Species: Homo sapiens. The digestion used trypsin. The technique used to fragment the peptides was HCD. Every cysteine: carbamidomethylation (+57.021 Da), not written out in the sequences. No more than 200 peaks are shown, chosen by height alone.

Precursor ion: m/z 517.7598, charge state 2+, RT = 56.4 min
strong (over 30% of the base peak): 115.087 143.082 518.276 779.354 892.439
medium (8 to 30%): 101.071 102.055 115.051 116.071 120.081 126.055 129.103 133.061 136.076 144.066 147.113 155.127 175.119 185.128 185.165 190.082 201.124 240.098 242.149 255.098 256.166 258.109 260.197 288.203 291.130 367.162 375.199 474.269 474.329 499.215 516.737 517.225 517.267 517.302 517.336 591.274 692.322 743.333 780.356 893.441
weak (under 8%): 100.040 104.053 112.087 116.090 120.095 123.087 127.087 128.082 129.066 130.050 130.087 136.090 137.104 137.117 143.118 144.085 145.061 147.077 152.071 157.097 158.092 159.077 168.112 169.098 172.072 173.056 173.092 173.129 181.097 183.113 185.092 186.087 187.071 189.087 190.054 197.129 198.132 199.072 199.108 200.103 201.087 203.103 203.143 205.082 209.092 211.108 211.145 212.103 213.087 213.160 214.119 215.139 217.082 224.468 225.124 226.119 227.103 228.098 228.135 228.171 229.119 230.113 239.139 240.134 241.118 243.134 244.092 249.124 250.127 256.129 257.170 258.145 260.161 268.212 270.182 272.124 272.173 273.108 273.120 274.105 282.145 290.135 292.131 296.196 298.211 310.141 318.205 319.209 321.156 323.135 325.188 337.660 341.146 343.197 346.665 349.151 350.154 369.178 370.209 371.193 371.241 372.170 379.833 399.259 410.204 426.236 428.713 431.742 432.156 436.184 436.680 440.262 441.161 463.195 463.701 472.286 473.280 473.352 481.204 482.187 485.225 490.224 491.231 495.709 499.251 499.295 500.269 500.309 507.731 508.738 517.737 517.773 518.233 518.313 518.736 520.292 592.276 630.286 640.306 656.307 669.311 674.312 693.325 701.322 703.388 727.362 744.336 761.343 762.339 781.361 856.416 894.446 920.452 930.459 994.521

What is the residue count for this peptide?
9 amino acid residues.

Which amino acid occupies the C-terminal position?
Arginine [R].

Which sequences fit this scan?
  (+43.01)-VISTTDAER - 0.99

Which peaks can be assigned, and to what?
ion	m/z
y1	175.119
y3	375.199
y4	490.224
y5	591.274
y6	692.322
y6²⁺	346.665
y7	779.354
y8	892.439
b1	143.082
b2	256.166
b3	343.197
y1-NH3	158.092
y6-H2O	674.312
y6-H2O²⁺	337.660
y7-H2O	761.343
b3-H2O	325.188
b4-H2O	426.236
a1	115.087
a2	228.171
internal-STT-H2O	272.124
internal-STT	290.135
imm E	102.055
imm R-NH3	112.087
a1 isotope	116.090
b1 isotope	144.085
b2 isotope	257.170
y4 isotope	491.231
y5 isotope	592.276
y6 isotope	693.325
y7-H2O isotope	762.339
y7 isotope	780.356
y7 2nd isotope	781.361
y8 isotope	893.441
y8 2nd isotope	894.446